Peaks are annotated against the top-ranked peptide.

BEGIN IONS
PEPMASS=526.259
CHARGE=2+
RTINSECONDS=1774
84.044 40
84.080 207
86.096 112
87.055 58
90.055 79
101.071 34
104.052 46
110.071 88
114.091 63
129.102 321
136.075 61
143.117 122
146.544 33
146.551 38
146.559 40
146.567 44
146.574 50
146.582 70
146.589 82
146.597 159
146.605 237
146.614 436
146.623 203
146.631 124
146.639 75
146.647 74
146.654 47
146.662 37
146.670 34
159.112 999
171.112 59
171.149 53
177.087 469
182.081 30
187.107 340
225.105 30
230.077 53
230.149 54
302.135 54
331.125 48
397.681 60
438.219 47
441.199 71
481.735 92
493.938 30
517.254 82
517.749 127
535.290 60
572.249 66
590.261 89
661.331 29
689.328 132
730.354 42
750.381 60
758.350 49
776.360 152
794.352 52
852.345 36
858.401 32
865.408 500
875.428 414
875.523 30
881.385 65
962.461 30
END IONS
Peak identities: K-NH3 immonium at 84.080, N immonium at 87.055, y1+ at 90.055, M immonium at 104.052, a2+ at 159.112, y2+ at 177.087, b2+ at 187.107, internal DN at 230.077, internal TK at 230.149, b3+ at 302.135, internal DNT at 331.125, b8++ at 438.219, b9++ at 481.735, p-H2O++ at 517.254, p-NH3++ at 517.749, y5+ at 535.290, y7+ at 750.381, b7-H2O+ at 758.350, b7+ at 776.360, b8-NH3+ at 858.401, y8+ at 865.408, b8+ at 875.428, b9+ at 962.461
Putative peptide: SVDNTKMVSA (confidence 99%)
Modifications: none
Share of listed intensity explained: 54%
Cleavages seen: 6 of 9
Protein match: DNA-dependent protein kinase catalytic subunit (PRKDC, P78527)
Residues: 1586-1595
Protein's organism: Homo sapiens
Neutral mass: 1050.503 Da
Order not fixed by the main ion series: S1-V2, N4-T5, K6-M7

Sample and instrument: The sample under study is from Homo sapiens. Conditions of this sample: run type: fraction series; strain: SK-N-MC expressing HLA-A*02:01; material: cells; health: Ewing sarcoma; treatment: interferon gamma; dose: 100 IU/mL; time: 24 h; extract: HLA class I peptides (bb7.2 immunoprecipitation); fraction: 10. No digest: the peptides were measured without adding a protease. Instrument and fragmentation method: Orbitrap Fusion, HCD.